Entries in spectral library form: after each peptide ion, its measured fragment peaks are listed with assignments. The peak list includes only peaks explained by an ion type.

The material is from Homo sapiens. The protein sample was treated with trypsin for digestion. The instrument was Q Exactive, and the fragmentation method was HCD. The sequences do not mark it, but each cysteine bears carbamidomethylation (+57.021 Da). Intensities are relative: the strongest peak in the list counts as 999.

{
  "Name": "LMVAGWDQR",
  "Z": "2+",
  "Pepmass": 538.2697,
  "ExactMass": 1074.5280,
  "ions": [[84.04, 159, "imm Q-NH3"], [86.10, 999, "imm L/I"], [101.07, 66, "imm Q"], [104.05, 109, "imm M"], [159.09, 553, "imm W"], [175.12, 331, "y1"], [217.14, 550, "a2"], [245.13, 281, "b2"], [303.18, 301, "y2"], [661.30, 161, "y5"], [732.33, 227, "y6"], [831.40, 197, "y7"], [962.45, 64, "y8"]]
}
P(correct): 99%

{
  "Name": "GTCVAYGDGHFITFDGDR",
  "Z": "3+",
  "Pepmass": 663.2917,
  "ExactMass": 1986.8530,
  "ions": [[158.09, 158, "y1-NH3"], [175.12, 475, "y1"], [301.10, 544, "b3-H2O"], [319.11, 259, "b3"], [347.17, 771, "y3"], [554.26, 157, "y9++"], [582.77, 158, "y10++"], [609.26, 182, "y5"], [668.80, 243, "y12++"], [669.30, 287, "y12++ iso1"], [710.31, 758, "y6"], [750.32, 342, "y13++"], [785.85, 532, "y14++"], [823.39, 734, "y7"], [970.46, 999, "y8"], [1164.55, 151, "y10"], [1336.58, 202, "y12"]]
}
P(correct): 99%

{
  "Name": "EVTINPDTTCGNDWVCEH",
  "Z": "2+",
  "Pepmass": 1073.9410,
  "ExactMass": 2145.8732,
  "ions": [[156.08, 240, "y1"], [159.09, 53, "imm W"], [187.14, 315, "TI-CO internal"], [201.12, 339, "a2"], [211.11, 194, "b2-H2O"], [213.09, 82, "PD internal"], [215.14, 190, "TI internal"], [228.13, 64, "IN internal"], [229.12, 270, "b2"], [267.11, 85, "y2-H2O"], [285.12, 74, "y2"], [296.12, 53, "PDT-H2O internal"], [312.15, 796, "b3-H2O"], [314.13, 75, "PDT internal"], [329.18, 190, "TIN internal"], [330.16, 444, "b3"], [425.24, 225, "b4-H2O"], [443.25, 76, "b4"], [445.15, 575, "y3"], [447.13, 81, "CGND internal"], [544.22, 297, "y4"], [730.29, 312, "y5"], [786.80, 53, "y13-H2O++"], [787.29, 80, "y13-H2O++ iso1"], [795.80, 179, "y13++"], [844.30, 74, "y14-NH3++"], [845.32, 177, "y6"], [959.35, 87, "y7"], [1016.38, 314, "y8"], [1159.38, 73, "y9-NH3"], [1176.41, 237, "y9"], [1277.46, 243, "y10"], [1378.51, 266, "y11"], [1493.53, 125, "y12"], [1572.57, 156, "y13-H2O"], [1573.57, 200, "y13-H2O iso1"], [1590.59, 999, "y13"], [1687.60, 120, "y14-NH3"], [1704.63, 298, "y14"]]
}
P(correct): 99%